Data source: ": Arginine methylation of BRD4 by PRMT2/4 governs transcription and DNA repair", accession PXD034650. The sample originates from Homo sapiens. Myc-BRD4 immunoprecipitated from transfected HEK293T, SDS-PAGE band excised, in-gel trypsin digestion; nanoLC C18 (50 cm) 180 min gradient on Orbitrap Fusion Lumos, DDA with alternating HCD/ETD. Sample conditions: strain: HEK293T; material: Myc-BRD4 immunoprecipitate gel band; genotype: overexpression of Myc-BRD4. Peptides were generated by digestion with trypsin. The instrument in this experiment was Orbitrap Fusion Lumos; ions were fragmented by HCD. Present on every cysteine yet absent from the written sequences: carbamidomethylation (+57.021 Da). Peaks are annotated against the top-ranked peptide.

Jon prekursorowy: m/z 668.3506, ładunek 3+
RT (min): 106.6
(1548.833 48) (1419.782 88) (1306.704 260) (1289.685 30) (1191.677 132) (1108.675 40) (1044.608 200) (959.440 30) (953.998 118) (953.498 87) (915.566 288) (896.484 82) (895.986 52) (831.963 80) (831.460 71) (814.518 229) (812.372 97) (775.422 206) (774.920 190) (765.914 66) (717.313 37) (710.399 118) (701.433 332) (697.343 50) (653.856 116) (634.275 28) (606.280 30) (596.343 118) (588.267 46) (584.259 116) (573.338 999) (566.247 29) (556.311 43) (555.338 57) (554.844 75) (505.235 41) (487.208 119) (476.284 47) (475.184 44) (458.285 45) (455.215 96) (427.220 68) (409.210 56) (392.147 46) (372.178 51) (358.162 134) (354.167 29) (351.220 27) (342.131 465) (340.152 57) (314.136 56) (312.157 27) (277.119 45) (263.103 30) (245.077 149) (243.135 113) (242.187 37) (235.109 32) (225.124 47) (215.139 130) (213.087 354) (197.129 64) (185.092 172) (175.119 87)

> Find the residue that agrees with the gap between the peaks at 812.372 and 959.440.
Subtraction gives 147.068, which matches the residue mass of phenylalanine (F) (147.068).

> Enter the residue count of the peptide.
Residues: 17.

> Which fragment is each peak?
175.119: y1; 476.284: y4; 573.338: y5; 701.433: y6; 351.220: y6^2; 814.518: y7; 915.566: y8; 458.285: y8^2; 1044.608: y9; 1191.677: y10; 596.343: y10^2; 1306.704: y11; 653.856: y11^2; 1419.782: y12; 710.399: y12^2; 1548.833: y13; 774.920: y13^2; 831.460: y14^2; 895.986: y15^2; 953.498: y16^2; 213.087: b2; 342.131: b3; 455.215: b4; 584.259: b5; 697.343: b6; 812.372: b7; 959.440: b8; 556.311: y5-NH3; 1289.685: y11-NH3; 765.914: y13-H2O^2; 566.247: b5-H2O; 185.092: a2; 314.136: a3; 427.220: a4; 197.129: TL-H2O internal; 215.139: TL internal; 225.124: EI-H2O internal; 235.109: DF-CO internal; 242.187: LK internal; 243.135: EI internal; 245.077: DE internal; 263.103: DF internal; 277.119: FE internal; 340.152: DEI-H2O internal; 354.167: EIE-H2O internal; 358.162: DEI internal; 372.178: EIE internal; 392.147: DFE internal; 487.208: DEIE internal; 505.235: EIDF internal; 775.422: y13^2+i; 831.963: y14^2+i; 896.484: y15^2+i; 953.998: y16^2+i

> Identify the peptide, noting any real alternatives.
- PDEIEIDFETLKPSTLR, probability 99%

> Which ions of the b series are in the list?
b2, b3, b4, b5, b6, b7 and b8.

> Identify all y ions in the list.
y1, y4, y5, y6, y7, y8, y9, y10, y11, y12, y13, y14, y15 and y16.

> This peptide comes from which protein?
Bromodomain-containing protein 4 (BRD4, O60885), residues 649 to 665.

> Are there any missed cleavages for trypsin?
No missed cleavages.